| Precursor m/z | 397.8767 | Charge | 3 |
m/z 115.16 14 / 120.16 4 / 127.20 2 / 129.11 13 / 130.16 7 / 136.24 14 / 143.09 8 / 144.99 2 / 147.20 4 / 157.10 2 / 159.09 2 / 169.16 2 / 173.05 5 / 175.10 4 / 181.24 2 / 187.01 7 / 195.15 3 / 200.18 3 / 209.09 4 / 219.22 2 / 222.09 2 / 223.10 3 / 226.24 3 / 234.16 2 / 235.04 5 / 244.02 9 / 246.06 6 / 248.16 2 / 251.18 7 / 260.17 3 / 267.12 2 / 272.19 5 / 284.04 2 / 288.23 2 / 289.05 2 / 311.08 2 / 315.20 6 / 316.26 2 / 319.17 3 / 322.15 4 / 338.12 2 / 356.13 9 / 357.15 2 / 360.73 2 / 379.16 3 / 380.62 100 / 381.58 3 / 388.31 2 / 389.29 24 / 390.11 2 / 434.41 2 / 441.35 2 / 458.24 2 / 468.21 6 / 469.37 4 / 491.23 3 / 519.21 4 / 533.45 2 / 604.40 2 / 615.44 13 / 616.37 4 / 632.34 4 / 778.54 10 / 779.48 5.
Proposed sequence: AAGDVYFAHLK (prob. 0.99)
Modifications: none
Chemical formula: C56H82N14O15
Precursor error: -0.1 ppm
Matched intensity: 31%
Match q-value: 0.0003
Protein's organism: Methylorubrum extorquens
Observed mass: 1190.608 Da
Stretches of unproven order: F7-L10
Peaks accounted for:
m/z 115.16 14 [a2] / 120.16 4 [immonium F] / 127.20 2 [unknown] / 129.11 13 [y1-H2O] / 130.16 7 [unknown] / 136.24 14 [immonium Y] / 143.09 8 [b2] / 144.99 2 [unknown] / 147.20 4 [y1] / 157.10 2 [unknown] / 159.09 2 [unknown] / 169.16 2 [unknown] / 173.05 5 [unknown] / 175.10 4 [unknown] / 181.24 2 [unknown] / 187.01 7 [unknown] / 195.15 3 [unknown] / 200.18 3 [b3] / 209.09 4 [unknown] / 219.22 2 [unknown] / 222.09 2 [unknown] / 223.10 3 [unknown] / 226.24 3 [unknown] / 234.16 2 [unknown] / 235.04 5 [unknown] / 244.02 9 [unknown] / 246.06 6 [unknown] / 248.16 2 [unknown] / 251.18 7 [unknown] / 260.17 3 [unknown] / 267.12 2 [unknown] / 272.19 5 [unknown] / 284.04 2 [unknown] / 288.23 2 [unknown] / 289.05 2 [unknown] / 311.08 2 [unknown] / 315.20 6 [b4] / 316.26 2 [unknown] / 319.17 3 [unknown] / 322.15 4 [unknown] / 338.12 2 [unknown] / 356.13 9 [unknown] / 357.15 2 [unknown] / 360.73 2 [unknown] / 379.16 3 [unknown] / 380.62 100 [unknown] / 381.58 3 [unknown] / 388.31 2 [unknown] / 389.29 24 [b8-H2O++] / 390.11 2 [unknown] / 434.41 2 [unknown] / 441.35 2 [unknown] / 458.24 2 [unknown] / 468.21 6 [unknown] / 469.37 4 [unknown] / 491.23 3 [unknown] / 519.21 4 [unknown] / 533.45 2 [unknown] / 604.40 2 [unknown] / 615.44 13 [y5] / 616.37 4 [y5 M+1] / 632.34 4 [unknown] / 778.54 10 [y6] / 779.48 5 [y6 M+1].

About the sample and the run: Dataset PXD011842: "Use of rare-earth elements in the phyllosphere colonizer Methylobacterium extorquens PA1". Sample source (organism): Methylorubrum extorquens PA1. Sample conditions: strain: PA1; material: bacterial cells; setting: in planta (Arabidopsis thaliana phyllosphere). Enzymatic digestion was performed using trypsin. Fragmentation: HCD; instrument: Orbitrap Fusion. Expect fragment mass errors of up to 0.5 m/z.